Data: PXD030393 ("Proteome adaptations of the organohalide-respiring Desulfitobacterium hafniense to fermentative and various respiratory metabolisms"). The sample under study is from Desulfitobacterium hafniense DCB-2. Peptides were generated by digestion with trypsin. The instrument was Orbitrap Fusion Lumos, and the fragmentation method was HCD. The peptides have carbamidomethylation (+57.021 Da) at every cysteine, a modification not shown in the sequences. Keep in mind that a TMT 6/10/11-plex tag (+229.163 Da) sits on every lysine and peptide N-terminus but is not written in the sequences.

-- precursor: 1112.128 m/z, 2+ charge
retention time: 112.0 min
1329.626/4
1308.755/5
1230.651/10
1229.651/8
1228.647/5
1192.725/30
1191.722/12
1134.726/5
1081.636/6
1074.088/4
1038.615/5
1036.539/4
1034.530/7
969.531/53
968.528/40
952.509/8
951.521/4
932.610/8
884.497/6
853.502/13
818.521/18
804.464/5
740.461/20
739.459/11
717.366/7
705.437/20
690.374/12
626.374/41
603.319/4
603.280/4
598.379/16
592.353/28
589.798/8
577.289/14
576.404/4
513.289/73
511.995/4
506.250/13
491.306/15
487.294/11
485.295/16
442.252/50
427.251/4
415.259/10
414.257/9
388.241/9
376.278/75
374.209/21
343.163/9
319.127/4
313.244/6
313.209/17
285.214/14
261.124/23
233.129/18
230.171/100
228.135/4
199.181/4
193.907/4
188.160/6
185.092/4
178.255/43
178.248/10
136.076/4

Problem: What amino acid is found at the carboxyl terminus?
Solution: K = lysine.

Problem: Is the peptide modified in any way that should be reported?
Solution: Yes. Modification entry: oxidation on M1.

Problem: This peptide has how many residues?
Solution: Length: 15 residues.

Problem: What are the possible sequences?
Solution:
1. M[+15.9949]EAILNDPYILITDK 99%

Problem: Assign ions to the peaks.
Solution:
- y1, 376.278
- y2, 491.306
- y3, 592.353
- y4, 705.437
- y5, 818.521
- y8, 1191.722
- b2, 506.250
- b3, 577.289
- b4, 690.374
- b2-CH4SO, 442.252
- b3-CH4SO, 513.289
- b4-CH4SO, 626.374
- b5-CH4SO, 739.459
- b6-CH4SO, 853.502
- b7-CH4SO, 968.528
- b9-CH4SO, 1228.647
- LND internal, 343.163
- PYI internal, 374.209
- PYIL internal, 487.294
- Y immonium, 136.076
- intact tag, 230.171
- b9-CH4SO+i, 1229.651
- b9-CH4SO+2i, 1230.651

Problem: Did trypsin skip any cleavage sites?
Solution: The peptide contains none.

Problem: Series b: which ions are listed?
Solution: b2, b3 and b4.

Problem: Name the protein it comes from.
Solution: Chaperonin GroEL (groEL, B8FNT7), residues 209 to 223.

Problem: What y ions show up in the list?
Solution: y1, y2, y3, y4, y5 and y8.